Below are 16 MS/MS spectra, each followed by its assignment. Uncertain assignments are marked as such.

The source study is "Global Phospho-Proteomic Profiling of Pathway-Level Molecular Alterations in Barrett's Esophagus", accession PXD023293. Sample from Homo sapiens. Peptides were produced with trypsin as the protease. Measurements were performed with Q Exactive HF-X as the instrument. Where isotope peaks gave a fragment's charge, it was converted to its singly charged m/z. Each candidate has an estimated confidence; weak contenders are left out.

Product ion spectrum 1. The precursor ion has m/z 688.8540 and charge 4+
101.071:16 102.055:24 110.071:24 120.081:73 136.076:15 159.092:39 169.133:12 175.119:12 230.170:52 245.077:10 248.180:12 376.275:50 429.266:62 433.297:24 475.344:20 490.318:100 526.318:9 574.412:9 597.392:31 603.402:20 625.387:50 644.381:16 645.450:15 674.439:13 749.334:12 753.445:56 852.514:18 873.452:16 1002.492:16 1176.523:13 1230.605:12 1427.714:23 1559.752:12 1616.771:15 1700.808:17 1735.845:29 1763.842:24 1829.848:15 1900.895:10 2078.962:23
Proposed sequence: [TMT6plex]-AQPVQVAEGSEPDGFWEALGGK[TMT6plex] with a sodium ion in place of a proton (+21.982 Da) (unlocalised)
Probability: 0.90
Fragment ions:
101.071 16 immonium Q
102.055 24 immonium E
110.071 24 ?
120.081 73 immonium F
136.076 15 ?
159.092 39 immonium W
169.133 12 ?
175.119 12 ?
230.170 52 cleaved tag
245.077 10 ?
248.180 12 ?
376.275 50 y1
429.266 62 b2
433.297 24 y2
475.344 20 ?
490.318 100 y3
526.318 9 b3
574.412 9 ?
597.392 31 a4
603.402 20 y4
625.387 50 b4
644.381 16 ?
645.450 15 ?
674.439 13 y5
749.334 12 ?
753.445 56 b5
852.514 18 b6
873.452 16 ?
1002.492 16 ?
1176.523 13 ?
1230.605 12 ?
1427.714 23 ?
1559.752 12 b13
1616.771 15 b14
1700.808 17 y14
1735.845 29 a15
1763.842 24 b15
1829.848 15 y15
1900.895 10 y16
2078.962 23 b17

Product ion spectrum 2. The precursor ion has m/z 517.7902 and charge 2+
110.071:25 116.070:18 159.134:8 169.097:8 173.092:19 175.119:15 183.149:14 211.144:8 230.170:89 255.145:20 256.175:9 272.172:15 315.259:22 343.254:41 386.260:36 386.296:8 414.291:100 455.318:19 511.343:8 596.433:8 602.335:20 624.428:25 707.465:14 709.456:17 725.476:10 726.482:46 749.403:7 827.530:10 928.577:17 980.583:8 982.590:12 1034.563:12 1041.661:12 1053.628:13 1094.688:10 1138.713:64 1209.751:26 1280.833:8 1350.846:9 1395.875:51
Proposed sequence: K[TMT6plex]EDFLGP
Probability: 0.65
Next best: other - 0.35
Fragment ions:
110.071 25 ?
116.070 18 y1
159.134 8 ?
169.097 8 ?
173.092 19 y2
175.119 15 ?
183.149 14 ?
211.144 8 ?
230.170 89 cleaved tag
255.145 20 ?
256.175 9 ?
272.172 15 ?
315.259 22 ?
343.254 41 ?
386.260 36 ?
386.296 8 ?
414.291 100 ?
455.318 19 ?
511.343 8 ?
596.433 8 ?
602.335 20 b3
624.428 25 ?
707.465 14 ?
709.456 17 ?
725.476 10 ?
726.482 46 ?
749.403 7 b4
827.530 10 ?
928.577 17 ?
980.583 8 ?
982.590 12 ?
1034.563 12 ?
1041.661 12 ?
1053.628 13 ?
1094.688 10 ?
1138.713 64 ?
1209.751 26 ?
1280.833 8 ?
1350.846 9 ?
1395.875 51 ?

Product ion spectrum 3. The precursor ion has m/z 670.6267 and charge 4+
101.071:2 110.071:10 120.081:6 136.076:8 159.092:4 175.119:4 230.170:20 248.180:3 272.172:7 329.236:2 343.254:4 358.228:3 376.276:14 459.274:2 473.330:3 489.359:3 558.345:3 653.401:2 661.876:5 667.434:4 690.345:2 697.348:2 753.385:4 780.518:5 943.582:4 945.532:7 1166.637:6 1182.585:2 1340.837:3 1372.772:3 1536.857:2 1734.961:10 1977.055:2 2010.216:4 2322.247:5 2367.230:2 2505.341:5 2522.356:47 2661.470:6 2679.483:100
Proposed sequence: [TMT6plex]-QLSSSGRPTASVIPSGVEWIK[TMT6plex], carrying a sodium ion in place of a proton (+21.982 Da) at an undetermined site
Probability: 0.40
Next best: other - 0.60
Fragment ions:
101.071 2 immonium Q
110.071 10 ?
120.081 6 ?
136.076 8 ?
159.092 4 immonium W
175.119 4 ?
230.170 20 cleaved tag
248.180 3 ?
272.172 7 ?
329.236 2 ?
343.254 4 ?
358.228 3 b1
376.276 14 y1
459.274 2 ?
473.330 3 ?
489.359 3 y2
558.345 3 b3
653.401 2 ?
661.876 5 ?
667.434 4 ?
690.345 2 ?
697.348 2 ?
753.385 4 ?
780.518 5 ?
943.582 4 ?
945.532 7 b7
1166.637 6 y8
1182.585 2 ?
1340.837 3 ?
1372.772 3 ?
1536.857 2 y12
1734.961 10 y14
1977.055 2 ?
2010.216 4 ?
2322.247 5 y20
2367.230 2 ?
2505.341 5 ?
2522.356 47 ?
2661.470 6 ?
2679.483 100 precursor

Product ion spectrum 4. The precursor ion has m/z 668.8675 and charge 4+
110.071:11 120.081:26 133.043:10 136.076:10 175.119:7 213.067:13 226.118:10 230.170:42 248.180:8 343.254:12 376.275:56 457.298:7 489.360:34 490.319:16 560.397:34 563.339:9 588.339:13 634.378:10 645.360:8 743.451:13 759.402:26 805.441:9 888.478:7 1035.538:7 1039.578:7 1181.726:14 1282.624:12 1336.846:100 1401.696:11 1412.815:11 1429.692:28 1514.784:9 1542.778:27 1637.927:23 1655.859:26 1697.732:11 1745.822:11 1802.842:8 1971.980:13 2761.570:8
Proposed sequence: no peptide assigned

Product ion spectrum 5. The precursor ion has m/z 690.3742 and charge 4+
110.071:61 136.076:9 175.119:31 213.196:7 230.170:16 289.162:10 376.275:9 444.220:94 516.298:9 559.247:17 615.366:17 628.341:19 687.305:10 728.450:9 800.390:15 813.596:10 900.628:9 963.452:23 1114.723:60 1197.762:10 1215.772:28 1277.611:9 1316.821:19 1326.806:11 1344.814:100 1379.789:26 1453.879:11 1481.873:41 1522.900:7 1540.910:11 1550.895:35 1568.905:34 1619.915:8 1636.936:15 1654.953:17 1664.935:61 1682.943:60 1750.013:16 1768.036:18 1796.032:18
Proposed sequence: [TMT6plex]-K[TMT6plex]LISVDTEHSNIYLQN[Deamidated]GPDR
Probability: 0.99
Mass error: -0.9 ppm
Residues the ladder does not order: K1-I3, V5-D6, G17-D19
Fragment ions:
110.071 61 immonium H
136.076 9 immonium Y
175.119 31 y1
213.196 7 ?
230.170 16 cleaved tag
289.162 10 ?
376.275 9 ?
444.220 94 y4
516.298 9 ?
559.247 17 y5
615.366 17 ?
628.341 19 ?
687.305 10 y6
728.450 9 ?
800.390 15 y7
813.596 10 b3
900.628 9 b4
963.452 23 y8
1114.723 60 b6
1197.762 10 b7-H2O
1215.772 28 b7
1277.611 9 y11
1316.821 19 a8
1326.806 11 b8-H2O
1344.814 100 b8
1379.789 26 ?
1453.879 11 a9
1481.873 41 b9
1522.900 7 ?
1540.910 11 a10
1550.895 35 b10-H2O
1568.905 34 b10
1619.915 8 ?
1636.936 15 ?
1654.953 17 a11
1664.935 61 b11-H2O
1682.943 60 b11
1750.013 16 ?
1768.036 18 a12
1796.032 18 b12

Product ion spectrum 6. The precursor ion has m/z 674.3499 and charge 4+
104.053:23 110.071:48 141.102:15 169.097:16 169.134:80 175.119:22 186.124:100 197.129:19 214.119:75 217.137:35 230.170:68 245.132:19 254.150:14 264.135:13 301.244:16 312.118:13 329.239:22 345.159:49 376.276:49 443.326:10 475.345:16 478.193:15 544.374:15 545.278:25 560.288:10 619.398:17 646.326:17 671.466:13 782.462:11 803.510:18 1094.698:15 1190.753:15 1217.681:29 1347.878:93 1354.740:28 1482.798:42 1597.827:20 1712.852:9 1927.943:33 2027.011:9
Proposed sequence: NVMLLPVGSADDGAHSQNEK[TMT6plex]LNR
Probability: 0.90
Mass error: -2.0 ppm
Residues the ladder does not order: N1-V2, L4-P6, G8-A10, G13-A14, S16-N22
Fragment ions:
104.053 23 immonium M
110.071 48 immonium H
141.102 15 ?
169.097 16 ?
169.134 80 internal PV-CO
175.119 22 y1
186.124 100 a2
197.129 19 internal PV
214.119 75 b2
217.137 35 internal ML-CO
230.170 68 cleaved tag
245.132 19 internal ML
254.150 14 internal PVG
264.135 13 ?
301.244 16 ?
312.118 13 ?
329.239 22 ?
345.159 49 b3
376.276 49 ?
443.326 10 ?
475.345 16 ?
478.193 15 ?
544.374 15 ?
545.278 25 ?
560.288 10 ?
619.398 17 ?
646.326 17 ?
671.466 13 ?
782.462 11 ?
803.510 18 ?
1094.698 15 ?
1190.753 15 ?
1217.681 29 y8
1347.878 93 ?
1354.740 28 y9
1482.798 42 y11
1597.827 20 y12
1712.852 9 y13
1927.943 33 y16
2027.011 9 y17

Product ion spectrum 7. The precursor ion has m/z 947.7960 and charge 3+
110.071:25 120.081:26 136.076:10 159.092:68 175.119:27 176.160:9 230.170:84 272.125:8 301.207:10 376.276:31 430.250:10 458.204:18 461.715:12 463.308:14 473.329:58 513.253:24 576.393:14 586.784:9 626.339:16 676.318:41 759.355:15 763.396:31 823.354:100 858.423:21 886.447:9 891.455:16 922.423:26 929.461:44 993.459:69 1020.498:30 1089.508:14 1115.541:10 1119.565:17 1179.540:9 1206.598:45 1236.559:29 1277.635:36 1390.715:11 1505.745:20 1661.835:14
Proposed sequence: [TMT6plex]-AEMDM[Oxidation]VAWGVDLASVEQHINSHR at M+1
Probability: 0.99
Residues the ladder does not order: M3-D4, N20-H22
Fragment ions:
110.071 25 immonium H
120.081 26 ?
136.076 10 ?
159.092 68 immonium W
175.119 27 y1
176.160 9 ?
230.170 84 cleaved tag
272.125 8 internal GVD
301.207 10 b1
376.276 31 ?
430.250 10 b2
458.204 18 internal WGVD
461.715 12 ?
463.308 14 ?
473.329 58 ?
513.253 24 y4
576.393 14 ?
586.784 9 ?
626.339 16 y5
676.318 41 b4
759.355 15 b5-CH4SO
763.396 31 y6
823.354 100 b5
858.423 21 b6-CH4SO
886.447 9 ?
891.455 16 y7
922.423 26 b6
929.461 44 b7-CH4SO
993.459 69 b7
1020.498 30 y8
1089.508 14 ?
1115.541 10 b8-CH4SO
1119.565 17 y9
1179.540 9 b8
1206.598 45 y10
1236.559 29 b9
1277.635 36 y11
1390.715 11 y12
1505.745 20 y13
1661.835 14 y15

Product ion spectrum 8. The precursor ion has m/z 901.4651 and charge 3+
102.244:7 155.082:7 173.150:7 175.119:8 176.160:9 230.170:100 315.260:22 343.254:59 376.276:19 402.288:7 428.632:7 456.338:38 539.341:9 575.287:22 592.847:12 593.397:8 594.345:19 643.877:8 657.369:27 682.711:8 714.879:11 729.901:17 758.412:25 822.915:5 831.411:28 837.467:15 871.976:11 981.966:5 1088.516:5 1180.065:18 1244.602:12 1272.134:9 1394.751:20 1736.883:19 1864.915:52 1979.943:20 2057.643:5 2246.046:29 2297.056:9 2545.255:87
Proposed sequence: [TMT6plex]-IIHEDGYSEDEC[Carbamidomethyl]K[TMT6plex]QYK[TMT6plex] at M+1
Probability: 0.99
Residues the ladder does not order: G6-Y7, S8-E9, C12-Q14
Fragment ions:
102.244 7 ?
155.082 7 ?
173.150 7 ?
175.119 8 ?
176.160 9 ?
230.170 100 cleaved tag
315.260 22 a1
343.254 59 b1
376.276 19 y1
402.288 7 ?
428.632 7 ?
456.338 38 b2
539.341 9 y2
575.287 22 ?
592.847 12 y5²⁺
593.397 8 b3
594.345 19 ?
643.877 8 ?
657.369 27 y6²⁺
682.711 8 ?
714.879 11 y7²⁺
729.901 17 ?
758.412 25 ?
822.915 5 y9²⁺
831.411 28 ?
837.467 15 b5
871.976 11 ?
981.966 5 y12-NH3²⁺
1088.516 5 ?
1180.065 18 y15²⁺
1244.602 12 ?
1272.134 9 ?
1394.751 20 ?
1736.883 19 ?
1864.915 52 y11
1979.943 20 y12
2057.643 5 ?
2246.046 29 y14
2297.056 9 ?
2545.255 87 ?

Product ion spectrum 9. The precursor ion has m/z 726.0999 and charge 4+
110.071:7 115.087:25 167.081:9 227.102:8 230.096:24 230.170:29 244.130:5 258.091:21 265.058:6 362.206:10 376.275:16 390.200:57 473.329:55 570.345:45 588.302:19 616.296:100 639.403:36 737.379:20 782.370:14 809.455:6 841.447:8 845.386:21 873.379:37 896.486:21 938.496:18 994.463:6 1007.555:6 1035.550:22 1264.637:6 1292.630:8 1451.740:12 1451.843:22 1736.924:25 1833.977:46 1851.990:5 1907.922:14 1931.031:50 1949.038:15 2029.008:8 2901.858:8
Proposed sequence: [TMT6plex]-C[Carbamidomethyl]PEPC[Carbamidomethyl]PPPK[TMT6plex]C[Carbamidomethyl]PEPC[Carbamidomethyl]PS[Phospho]PK[TMT6plex]
Probability: 0.95
Mass error: +0.1 ppm
Residues the ladder does not order: P2-E3, P4-C5, P6-E12, P13-C14, P15-S16
Fragment ions:
110.071 7 ?
115.087 25 ?
167.081 9 ?
227.102 8 internal PE
230.096 24 internal PC[Carbamidomethyl]-CO
230.170 29 cleaved tag
244.130 5 ?
258.091 21 internal PC[Carbamidomethyl]
265.058 6 internal PS[Phospho]
362.206 10 a1
376.275 16 y1
390.200 57 b1
473.329 55 y2
570.345 45 ?
588.302 19 a3
616.296 100 b3
639.403 36 y4-H3PO4
737.379 20 y4
782.370 14 ?
809.455 6 internal PPPK[TMT6plex]C[Carbamidomethyl]
841.447 8 internal PK[TMT6plex]C[Carbamidomethyl]PE
845.386 21 a5
873.379 37 b5
896.486 21 y6-H3PO4
938.496 18 internal PPK[TMT6plex]C[Carbamidomethyl]PE
994.463 6 y6
1007.555 6 ?
1035.550 22 ?
1264.637 6 ?
1292.630 8 ?
1451.740 12 ?
1451.843 22 ?
1736.924 25 y11-H3PO4
1833.977 46 y12-H3PO4
1851.990 5 ?
1907.922 14 b12
1931.031 50 y13-H3PO4
1949.038 15 ?
2029.008 8 y13
2901.858 8 ?

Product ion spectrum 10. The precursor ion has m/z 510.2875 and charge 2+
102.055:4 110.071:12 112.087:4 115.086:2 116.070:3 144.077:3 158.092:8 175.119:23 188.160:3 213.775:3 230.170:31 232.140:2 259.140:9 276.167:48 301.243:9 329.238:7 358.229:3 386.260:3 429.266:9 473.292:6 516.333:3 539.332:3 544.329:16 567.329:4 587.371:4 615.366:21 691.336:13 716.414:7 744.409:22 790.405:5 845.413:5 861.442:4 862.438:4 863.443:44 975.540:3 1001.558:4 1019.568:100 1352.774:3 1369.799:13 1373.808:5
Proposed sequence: [TMT6plex]-VGSAAQ[Deamidated]TR
Probability: 0.99
Mass error: -0.6 ppm
Residues the ladder does not order: none
Fragment ions:
102.055 4 ?
110.071 12 ?
112.087 4 immonium R-NH3
115.086 2 ?
116.070 3 ?
144.077 3 ?
158.092 8 y1-NH3
175.119 23 y1
188.160 3 ?
213.775 3 ?
230.170 31 cleaved tag
232.140 2 ?
259.140 9 y2-NH3
276.167 48 y2
301.243 9 a1
329.238 7 b1
358.229 3 ?
386.260 3 b2
429.266 9 ?
473.292 6 b3
516.333 3 a4
539.332 3 ?
544.329 16 b4
567.329 4 ?
587.371 4 a5
615.366 21 b5
691.336 13 y7
716.414 7 a6
744.409 22 b6
790.405 5 ?
845.413 5 ?
861.442 4 ?
862.438 4 ?
863.443 44 ?
975.540 3 ?
1001.558 4 ?
1019.568 100 precursor
1352.774 3 ?
1369.799 13 ?
1373.808 5 ?

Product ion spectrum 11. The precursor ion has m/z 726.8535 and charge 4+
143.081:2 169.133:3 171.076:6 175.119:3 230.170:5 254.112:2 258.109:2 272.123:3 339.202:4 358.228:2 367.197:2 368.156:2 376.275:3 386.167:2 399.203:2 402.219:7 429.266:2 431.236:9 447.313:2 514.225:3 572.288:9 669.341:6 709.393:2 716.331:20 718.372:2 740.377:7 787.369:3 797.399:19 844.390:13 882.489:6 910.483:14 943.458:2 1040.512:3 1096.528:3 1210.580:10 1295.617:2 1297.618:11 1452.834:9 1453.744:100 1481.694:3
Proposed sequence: [TMT6plex]-GDP[Oxidation]GPAGLP[Oxidation]GSQGAP[Oxidation]GTP[Oxidation]GPVGAP[Oxidation]GDAGQR
Probability: 0.70
Next best: other - 0.30
Fragment ions:
143.081 2 internal P[Oxidation]G-CO
169.133 3 ?
171.076 6 internal P[Oxidation]G
175.119 3 y1
230.170 5 cleaved tag
254.112 2 internal P[Oxidation]GT-H2O
258.109 2 internal P[Oxidation]GS
272.123 3 internal P[Oxidation]GT
339.202 4 internal PAGL
358.228 2 ?
367.197 2 internal P[Oxidation]GPV
368.156 2 ?
376.275 3 ?
386.167 2 internal P[Oxidation]GSQ
399.203 2 ?
402.219 7 b2
429.266 2 ?
431.236 9 y4
447.313 2 ?
514.225 3 internal P[Oxidation]GSQGA
572.288 9 b4
669.341 6 b5
709.393 2 ?
716.331 20 y7
718.372 2 ?
740.377 7 b6
787.369 3 y8
797.399 19 b7
844.390 13 y9
882.489 6 a8
910.483 14 b8
943.458 2 y10
1040.512 3 y11
1096.528 3 ?
1210.580 10 y13
1295.617 2 ?
1297.618 11 ?
1452.834 9 ?
1453.744 100 ?
1481.694 3 y16

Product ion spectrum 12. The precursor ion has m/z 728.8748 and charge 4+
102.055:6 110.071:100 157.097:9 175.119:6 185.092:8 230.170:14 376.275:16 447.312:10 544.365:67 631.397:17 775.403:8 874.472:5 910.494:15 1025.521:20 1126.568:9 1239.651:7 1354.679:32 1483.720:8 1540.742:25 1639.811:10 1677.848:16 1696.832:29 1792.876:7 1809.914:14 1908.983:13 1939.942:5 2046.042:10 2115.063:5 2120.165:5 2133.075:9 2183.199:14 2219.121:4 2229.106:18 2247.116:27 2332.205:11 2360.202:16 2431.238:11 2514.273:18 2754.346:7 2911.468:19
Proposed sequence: [TMT6plex]-LDTSEVVFN[Deamidated]SK[TMT6plex]EQGSWGREER
Probability: 0.85
Next best: other - 0.15
Mass error: -0.6 ppm
Residues the ladder does not order: L1-E5, S10-E20
Fragment ions:
102.055 6 immonium E
110.071 100 ?
157.097 9 ?
175.119 6 y1
185.092 8 ?
230.170 14 cleaved tag
376.275 16 ?
447.312 10 ?
544.365 67 ?
631.397 17 ?
775.403 8 b5
874.472 5 b6
910.494 15 ?
1025.521 20 ?
1126.568 9 ?
1239.651 7 ?
1354.679 32 ?
1483.720 8 ?
1540.742 25 ?
1639.811 10 ?
1677.848 16 y12
1696.832 29 ?
1792.876 7 y13
1809.914 14 ?
1908.983 13 ?
1939.942 5 y14
2046.042 10 ?
2115.063 5 ?
2120.165 5 ?
2133.075 9 ?
2183.199 14 ?
2219.121 4 ?
2229.106 18 ?
2247.116 27 ?
2332.205 11 ?
2360.202 16 ?
2431.238 11 ?
2514.273 18 ?
2754.346 7 ?
2911.468 19 ?

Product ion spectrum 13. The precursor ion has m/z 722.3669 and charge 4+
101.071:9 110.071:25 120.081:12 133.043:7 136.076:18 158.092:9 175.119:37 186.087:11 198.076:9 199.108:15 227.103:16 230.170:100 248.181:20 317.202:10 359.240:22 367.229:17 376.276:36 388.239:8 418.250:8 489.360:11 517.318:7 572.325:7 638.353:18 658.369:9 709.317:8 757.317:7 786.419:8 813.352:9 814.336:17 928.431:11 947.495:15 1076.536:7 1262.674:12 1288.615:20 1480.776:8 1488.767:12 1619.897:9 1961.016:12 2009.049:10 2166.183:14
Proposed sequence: [TMT6plex]-HC[Carbamidomethyl]NN[Deamidated]GIPEDSK[TMT6plex]VEGPAFTDAIR
Probability: 0.75
Next best: [TMT6plex]-HC[Carbamidomethyl]N[Deamidated]NGIPEDSK[TMT6plex]VEGPAFTDAIR - 0.10
Fragment ions, taking the likeliest candidate:
101.071 9 ?
110.071 25 immonium H
120.081 12 immonium F
133.043 7 immonium C(cam)
136.076 18 ?
158.092 9 y1-NH3
175.119 37 y1
186.087 11 ?
198.076 9 ?
199.108 15 ?
227.103 16 ?
230.170 100 cleaved tag
248.181 20 ?
317.202 10 ?
359.240 22 y3
367.229 17 b1
376.276 36 ?
388.239 8 ?
418.250 8 ?
489.360 11 ?
517.318 7 ?
572.325 7 ?
638.353 18 ?
658.369 9 ?
709.317 8 ?
757.317 7 ?
786.419 8 internal PEDSK[TMT6plex]
813.352 9 b5
814.336 17 ?
928.431 11 ?
947.495 15 y9
1076.536 7 y10
1262.674 12 ?
1288.615 20 ?
1480.776 8 ?
1488.767 12 ?
1619.897 9 y13
1961.016 12 y16
2009.049 10 ?
2166.183 14 ?

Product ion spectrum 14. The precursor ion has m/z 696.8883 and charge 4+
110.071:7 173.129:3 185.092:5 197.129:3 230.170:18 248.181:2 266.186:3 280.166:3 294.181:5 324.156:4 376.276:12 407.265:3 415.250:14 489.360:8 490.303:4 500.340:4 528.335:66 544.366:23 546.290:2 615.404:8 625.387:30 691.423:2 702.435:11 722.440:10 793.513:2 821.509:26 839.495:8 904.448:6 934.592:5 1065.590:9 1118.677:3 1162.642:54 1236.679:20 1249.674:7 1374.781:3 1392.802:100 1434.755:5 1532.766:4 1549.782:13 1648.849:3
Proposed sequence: [TMT6plex]-NALPPVLTTVN[Deamidated]GQSPPEHSAPAK[TMT6plex]
Probability: 0.98
Mass error: +0.6 ppm
Residues the ladder does not order: N1-A2, G12-Q13, P16-E17, P21-A22
Fragment ions:
110.071 7 immonium H
173.129 3 ?
185.092 5 internal SP
197.129 3 internal PV
230.170 18 cleaved tag
248.181 2 ?
266.186 3 ?
280.166 3 ?
294.181 5 internal PPV
324.156 4 internal PPE
376.276 12 y1
407.265 3 internal LPPV
415.250 14 b2
489.360 8 ?
490.303 4 ?
500.340 4 a3
528.335 66 b3
544.366 23 y3
546.290 2 ?
615.404 8 y4
625.387 30 b4
691.423 2 ?
702.435 11 y5
722.440 10 b5
793.513 2 a6
821.509 26 b6
839.495 8 y6
904.448 6 ?
934.592 5 b7
1065.590 9 y8
1118.677 3 b9-H2O
1162.642 54 y9
1236.679 20 ?
1249.674 7 y10
1374.781 3 ?
1392.802 100 ?
1434.755 5 y12
1532.766 4 y13-NH3
1549.782 13 y13
1648.849 3 y14

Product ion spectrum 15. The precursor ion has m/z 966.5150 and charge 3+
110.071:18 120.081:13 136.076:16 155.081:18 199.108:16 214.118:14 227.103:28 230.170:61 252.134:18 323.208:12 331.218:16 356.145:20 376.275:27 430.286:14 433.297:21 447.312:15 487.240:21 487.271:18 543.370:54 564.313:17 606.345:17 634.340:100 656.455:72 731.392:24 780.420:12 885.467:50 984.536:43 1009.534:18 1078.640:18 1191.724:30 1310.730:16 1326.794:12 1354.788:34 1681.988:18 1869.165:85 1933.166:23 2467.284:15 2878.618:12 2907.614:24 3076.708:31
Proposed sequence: [TMT6plex]-TLVLPGSQTAFDLDDVQAGLSYTVR at M+2
Probability: 0.55
Next best: [TMT6plex]-EGAFM[Oxidation]VRDSRTAGTYTVSVFTK[TMT6plex] - 0.10; other - 0.35
Fragment ions, taking the likeliest candidate:
110.071 18 ?
120.081 13 immonium F
136.076 16 immonium Y
155.081 18 ?
199.108 16 ?
214.118 14 ?
227.103 28 ?
230.170 61 cleaved tag
252.134 18 ?
323.208 12 ?
331.218 16 b1
356.145 20 ?
376.275 27 ?
430.286 14 ?
433.297 21 ?
447.312 15 ?
487.240 21 ?
487.271 18 ?
543.370 54 b3
564.313 17 ?
606.345 17 ?
634.340 100 ?
656.455 72 b4
731.392 24 ?
780.420 12 ?
885.467 50 ?
984.536 43 ?
1009.534 18 ?
1078.640 18 ?
1191.724 30 ?
1310.730 16 ?
1326.794 12 ?
1354.788 34 ?
1681.988 18 ?
1869.165 85 ?
1933.166 23 ?
2467.284 15 ?
2878.618 12 ?
2907.614 24 ?
3076.708 31 ?

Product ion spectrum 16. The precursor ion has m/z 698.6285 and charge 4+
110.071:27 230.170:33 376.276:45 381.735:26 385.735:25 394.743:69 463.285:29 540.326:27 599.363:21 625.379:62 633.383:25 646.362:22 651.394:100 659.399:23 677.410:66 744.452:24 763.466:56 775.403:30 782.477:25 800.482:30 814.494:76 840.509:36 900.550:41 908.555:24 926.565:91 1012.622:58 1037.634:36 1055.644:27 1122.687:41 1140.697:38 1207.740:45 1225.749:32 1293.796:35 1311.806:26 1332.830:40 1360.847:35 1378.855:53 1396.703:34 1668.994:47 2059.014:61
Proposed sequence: [TMT6plex]-SSEIEQAVQSLDRN[Deamidated]GVDLLMK[TMT6plex]
Probability: 0.40
Next best: other - 0.60
Fragment ions:
110.071 27 ?
230.170 33 cleaved tag
376.276 45 y1
381.735 26 ?
385.735 25 ?
394.743 69 ?
463.285 29 ?
540.326 27 ?
599.363 21 ?
625.379 62 ?
633.383 25 ?
646.362 22 b4
651.394 100 ?
659.399 23 ?
677.410 66 ?
744.452 24 ?
763.466 56 ?
775.403 30 b5
782.477 25 ?
800.482 30 ?
814.494 76 ?
840.509 36 ?
900.550 41 ?
908.555 24 ?
926.565 91 ?
1012.622 58 ?
1037.634 36 ?
1055.644 27 ?
1122.687 41 ?
1140.697 38 ?
1207.740 45 ?
1225.749 32 ?
1293.796 35 ?
1311.806 26 ?
1332.830 40 ?
1360.847 35 ?
1378.855 53 ?
1396.703 34 ?
1668.994 47 ?
2059.014 61 b17